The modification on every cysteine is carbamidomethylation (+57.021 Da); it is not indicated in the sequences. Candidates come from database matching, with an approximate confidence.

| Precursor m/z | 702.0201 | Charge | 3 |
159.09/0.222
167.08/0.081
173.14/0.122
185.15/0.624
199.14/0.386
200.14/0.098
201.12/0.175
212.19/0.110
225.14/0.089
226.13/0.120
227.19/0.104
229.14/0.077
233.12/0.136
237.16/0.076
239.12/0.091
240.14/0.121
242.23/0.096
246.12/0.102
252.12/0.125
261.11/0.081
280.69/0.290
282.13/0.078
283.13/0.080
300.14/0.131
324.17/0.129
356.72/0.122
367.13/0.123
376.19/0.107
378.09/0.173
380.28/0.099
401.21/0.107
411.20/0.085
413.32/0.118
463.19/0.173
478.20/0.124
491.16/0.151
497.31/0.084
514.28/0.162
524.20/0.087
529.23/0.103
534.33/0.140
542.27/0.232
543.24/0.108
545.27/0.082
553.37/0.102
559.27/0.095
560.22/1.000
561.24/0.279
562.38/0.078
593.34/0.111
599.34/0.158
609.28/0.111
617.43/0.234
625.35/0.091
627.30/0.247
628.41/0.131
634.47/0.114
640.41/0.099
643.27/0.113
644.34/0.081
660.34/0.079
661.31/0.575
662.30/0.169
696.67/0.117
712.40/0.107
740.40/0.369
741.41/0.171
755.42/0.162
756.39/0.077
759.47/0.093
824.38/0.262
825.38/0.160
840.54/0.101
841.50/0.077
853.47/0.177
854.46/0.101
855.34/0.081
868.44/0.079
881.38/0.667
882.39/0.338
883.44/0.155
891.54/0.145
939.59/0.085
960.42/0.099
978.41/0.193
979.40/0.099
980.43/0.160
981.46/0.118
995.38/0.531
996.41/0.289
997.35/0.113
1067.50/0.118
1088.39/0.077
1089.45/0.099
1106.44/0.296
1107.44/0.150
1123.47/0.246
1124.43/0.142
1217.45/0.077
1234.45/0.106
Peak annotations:
185.15	y1 +R(+10)
300.14	y2 +D
463.19	y3 +Y
560.22	y4 +P
661.31	y5 +T
824.38	y6 +Y
881.38	y7 +G
995.38	y8 +N
1123.47	y9 +Q
939.59	y15 2+
478.20	b4
593.34	b5 +D
740.40	b6 +F
853.47	b7 +L
491.16	b8 2+ +Q
960.42	b16 2+
167.08	y1-H2O
282.13	y2-H2O
283.13	y2-NH3
542.27	y4-H2O
643.27	y5-H2O
199.14	a2
712.40	a6
561.24	y4 isotope
662.30	y5 isotope
741.41	b6 isotope
825.38	y6 isotope
854.46	b7 isotope
882.39	y7 isotope
996.41	y8 isotope
1124.43	y9 isotope
Leading candidate: LIK(+8)DDFLQQNGYTPYDR(+10) (99%)
PTMs: a heavy SILAC label on K3 and a heavy SILAC label on R17
Molecular formula: C82[13C]12H140N18[15N]6O30
Precursor error: -0.3 ppm
Bonds covered: 14 of 16
Taxon: Homo sapiens

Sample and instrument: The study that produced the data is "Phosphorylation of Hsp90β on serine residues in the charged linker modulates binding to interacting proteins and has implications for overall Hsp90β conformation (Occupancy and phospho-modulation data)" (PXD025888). Sample source (organism): Homo sapiens. The measurements were made on Orbitrap Fusion. Fragment masses are of low resolution, good to about 0.5 m/z.